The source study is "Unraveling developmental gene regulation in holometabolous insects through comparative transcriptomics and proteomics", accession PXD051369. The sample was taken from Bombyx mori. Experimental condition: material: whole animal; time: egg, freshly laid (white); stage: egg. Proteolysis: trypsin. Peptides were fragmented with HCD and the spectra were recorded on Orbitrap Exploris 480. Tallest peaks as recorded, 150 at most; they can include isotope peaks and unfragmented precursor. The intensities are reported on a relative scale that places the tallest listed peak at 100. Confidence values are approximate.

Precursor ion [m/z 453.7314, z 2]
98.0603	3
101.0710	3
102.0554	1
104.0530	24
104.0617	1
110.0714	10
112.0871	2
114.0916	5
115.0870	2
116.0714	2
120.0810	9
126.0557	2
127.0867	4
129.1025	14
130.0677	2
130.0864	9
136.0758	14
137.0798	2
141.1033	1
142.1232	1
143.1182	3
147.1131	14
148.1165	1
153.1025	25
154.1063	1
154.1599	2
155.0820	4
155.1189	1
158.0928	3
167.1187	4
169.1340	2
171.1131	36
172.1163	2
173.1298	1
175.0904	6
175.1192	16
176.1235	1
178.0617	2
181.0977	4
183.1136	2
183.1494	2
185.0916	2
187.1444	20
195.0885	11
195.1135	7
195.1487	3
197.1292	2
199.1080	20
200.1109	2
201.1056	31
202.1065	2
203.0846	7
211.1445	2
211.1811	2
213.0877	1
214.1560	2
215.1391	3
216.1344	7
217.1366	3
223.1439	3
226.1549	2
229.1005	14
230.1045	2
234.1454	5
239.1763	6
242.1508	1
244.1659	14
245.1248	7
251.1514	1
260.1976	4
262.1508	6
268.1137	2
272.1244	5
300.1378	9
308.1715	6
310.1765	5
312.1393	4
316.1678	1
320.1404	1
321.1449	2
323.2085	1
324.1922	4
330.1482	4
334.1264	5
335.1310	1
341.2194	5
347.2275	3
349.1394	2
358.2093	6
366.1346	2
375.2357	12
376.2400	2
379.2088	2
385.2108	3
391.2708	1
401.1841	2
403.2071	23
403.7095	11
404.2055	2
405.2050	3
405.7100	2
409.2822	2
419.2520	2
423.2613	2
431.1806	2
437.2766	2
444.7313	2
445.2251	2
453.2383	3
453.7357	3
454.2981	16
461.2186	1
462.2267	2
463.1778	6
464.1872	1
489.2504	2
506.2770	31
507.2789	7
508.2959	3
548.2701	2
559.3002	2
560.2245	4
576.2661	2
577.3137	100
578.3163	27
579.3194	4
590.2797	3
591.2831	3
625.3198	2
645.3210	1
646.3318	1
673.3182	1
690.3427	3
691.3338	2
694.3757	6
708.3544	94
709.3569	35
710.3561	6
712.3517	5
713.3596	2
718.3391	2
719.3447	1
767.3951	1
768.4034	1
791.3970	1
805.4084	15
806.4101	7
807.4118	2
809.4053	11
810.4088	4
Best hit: TPMAMLSR
Match probability: 99%
Alternative assignments: none
Formula: C37H67N11O11S2
Monoisotopic mass: 905.4463 Da
Bond coverage: 7 of 7
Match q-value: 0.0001
From protein: Gephyrin (BmGphn, A0A2Z6BY24)
Stretches of unproven order: none
Identified fragments:
imm. M: 104.0530
imm. R-NH3: 112.0871
y1-NH3: 158.0928
a2: 171.1131
a2 iso1: 172.1163
internal-MA-CO: 175.0904
y1: 175.1192
y1 iso1: 176.1235
b2-H2O: 181.0977
b2: 199.1080
b2 iso1: 200.1109
internal-PM-CO: 201.1056
internal-PM-CO iso1: 202.1065
internal-MA: 203.0846
internal-PM: 229.1005
internal-PM iso1: 230.1045
y2-NH3: 245.1248
y2: 262.1508
internal-PMA: 300.1378
b3-H2O: 312.1393
internal-AML: 316.1678
b3: 330.1482
internal-MAM: 334.1264
internal-MAM iso1: 335.1310
y3-NH3: 358.2093
y3: 375.2357
y3 iso1: 376.2400
b4: 401.1841
y7^2+: 403.2071
y7^2+ iso1: 403.7095
internal-PMAM: 431.1806
y4-NH3: 489.2504
y4: 506.2770
y4 iso1: 507.2789
y5-H2O: 559.3002
y5: 577.3137
y5 iso1: 578.3163
y5 iso2: 579.3194
y6-H2O: 690.3427
y6-NH3: 691.3338
y6: 708.3544
y6 iso1: 709.3569
y6 iso2: 710.3561
y7: 805.4084
y7 iso1: 806.4101
y7 iso2: 807.4118